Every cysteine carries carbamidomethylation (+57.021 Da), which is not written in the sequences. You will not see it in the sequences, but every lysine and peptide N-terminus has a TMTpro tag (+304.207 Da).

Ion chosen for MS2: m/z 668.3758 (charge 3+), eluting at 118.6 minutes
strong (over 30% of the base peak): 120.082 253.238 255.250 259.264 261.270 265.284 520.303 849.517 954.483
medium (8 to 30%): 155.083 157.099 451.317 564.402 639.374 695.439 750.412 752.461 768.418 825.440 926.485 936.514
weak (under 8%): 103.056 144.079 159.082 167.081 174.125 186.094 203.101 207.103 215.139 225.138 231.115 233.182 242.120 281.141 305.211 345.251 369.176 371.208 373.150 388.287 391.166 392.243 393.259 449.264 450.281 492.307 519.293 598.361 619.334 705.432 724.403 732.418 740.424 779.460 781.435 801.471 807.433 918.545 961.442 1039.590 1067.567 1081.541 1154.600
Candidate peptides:
1. SGAFTGEISPGMIK - confident
Formula: C77[13C]14H149N17[15N]4O26S
Calculated monoisotopic mass: 2002.1054 Da
Share of listed intensity explained: 38%
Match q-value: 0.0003
Observed mass: 2002.106 Da
Residues whose order the peaks leave open: F4-T5
Annotation:
- Imm-F, 120.082
- whole tag, 305.211
- internal SPGM, 373.150
- b(1), 392.243
- b(2), 449.264
- y(1), 451.317
- a(3), 492.307
- b(3), 520.303
- y(2), 564.402
- y(3), 695.439
- a(5), 740.424
- b(5)-H2O, 750.412
- y(4), 752.461
- b(5), 768.418
- b(6)-H2O, 807.433
- b(6), 825.440
- y(5), 849.517
- y(6)-H2O, 918.545
- a(7), 926.485
- b(7), 954.483
- b(8), 1067.567
- b(9), 1154.600

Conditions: Species sampled: Cricetulus griseus. Conditions of this sample: run type: fraction series; strain: CHO-K1 GS; material: cells; extract: tryptic peptides, high pH reversed-phase fraction; fraction: fraction 3. Enzymatic digestion was performed using trypsin. The instrument used was timsTOF Pro.